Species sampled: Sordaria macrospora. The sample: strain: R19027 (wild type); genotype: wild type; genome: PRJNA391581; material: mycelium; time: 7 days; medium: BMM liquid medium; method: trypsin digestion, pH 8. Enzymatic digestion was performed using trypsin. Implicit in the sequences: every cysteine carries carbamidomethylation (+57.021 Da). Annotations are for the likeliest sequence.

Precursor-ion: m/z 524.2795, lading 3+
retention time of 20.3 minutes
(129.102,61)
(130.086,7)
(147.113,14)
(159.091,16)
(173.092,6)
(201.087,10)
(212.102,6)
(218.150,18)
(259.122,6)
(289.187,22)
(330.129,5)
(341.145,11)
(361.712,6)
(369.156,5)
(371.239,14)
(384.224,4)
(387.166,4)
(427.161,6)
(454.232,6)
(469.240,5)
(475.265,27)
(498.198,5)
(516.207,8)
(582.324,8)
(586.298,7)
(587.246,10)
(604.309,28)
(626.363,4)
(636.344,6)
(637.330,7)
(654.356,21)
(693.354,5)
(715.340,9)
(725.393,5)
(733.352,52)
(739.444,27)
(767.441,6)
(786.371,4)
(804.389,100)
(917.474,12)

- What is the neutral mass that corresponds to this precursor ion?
  1569.817 Da, where the mass equals 3 times (m/z − 1.00728).

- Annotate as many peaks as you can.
  147.113 = y1 +K; 218.150 = y2 +A; 289.187 = y3 +A; 475.265 = y4 +W; 604.309 = y5 +E; 733.352 = y6 +E; 804.389 = y7 +A; 917.474 = y8 +L; 693.354 = y12^2; 654.356 = b6; 767.441 = b7 +L; 384.224 = b7^2; 129.102 = y1-H2O; 130.086 = y1-NH3; 586.298 = y5-H2O; 715.340 = y6-H2O; 786.371 = y7-H2O; 636.344 = b6-H2O; 637.330 = b6-NH3; 626.363 = a6; 739.444 = a7; 173.092 = int AE-CO; 201.087 = int AE; 212.102 = int PN; 330.129 = int AEE; 341.145 = int PNE; 369.156 = int EWA-H2O; 387.166 = int EWA; 454.232 = int PNEL; 469.240 = int KPNE; 516.207 = int AEEW; 159.091 = W immonium

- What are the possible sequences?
  GKKPNELAEEWAAK
Probability correct: 0.99
Alternative assignments: none

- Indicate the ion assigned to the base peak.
  The signal at m/z 804.389 corresponds to y7, namely the last 7 residues (AEEWAAK), charge 1+.

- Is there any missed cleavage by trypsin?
  The peptide has 1, after K2.

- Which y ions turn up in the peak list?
  y1, y2, y3, y4, y5, y6, y7, y8 and y12.